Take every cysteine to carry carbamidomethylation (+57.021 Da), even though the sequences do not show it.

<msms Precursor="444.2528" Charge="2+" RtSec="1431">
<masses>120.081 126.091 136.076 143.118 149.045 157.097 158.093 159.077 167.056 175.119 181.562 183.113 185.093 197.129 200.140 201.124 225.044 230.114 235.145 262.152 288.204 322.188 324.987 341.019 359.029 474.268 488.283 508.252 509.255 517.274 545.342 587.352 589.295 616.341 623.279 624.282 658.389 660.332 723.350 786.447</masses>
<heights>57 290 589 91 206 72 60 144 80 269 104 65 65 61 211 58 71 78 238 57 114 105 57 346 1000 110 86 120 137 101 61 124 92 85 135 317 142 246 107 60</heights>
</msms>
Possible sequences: {"TGAAVELAR": "99%"}
PTMs: none | Calculated monoisotopic mass: 886.4872 Da | Matched intensity: 15% | Bonds covered: 6 of 8 | From protein: Negative regulator of sporulation PMD1 (PMD1, P32634) | Protein positions: 38-46 | Organism: Saccharomyces cerevisiae | Precursor neutral mass: 886.491 Da
Matched peaks: y1 = 175.119, b2 = 159.077, y6 = 658.389, y5 = 587.352, y4 = 488.283, b3 = 230.114, y1-NH3 = 158.093, y8 = 786.447

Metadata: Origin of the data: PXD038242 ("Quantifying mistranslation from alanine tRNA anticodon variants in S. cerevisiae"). The biological material was derived from Saccharomyces cerevisiae. Sample details: material: cells; medium: medium lacking leucine and uracil. The protease here was trypsin. Spectra were acquired by HCD fragmentation; the instrument was Orbitrap Eclipse.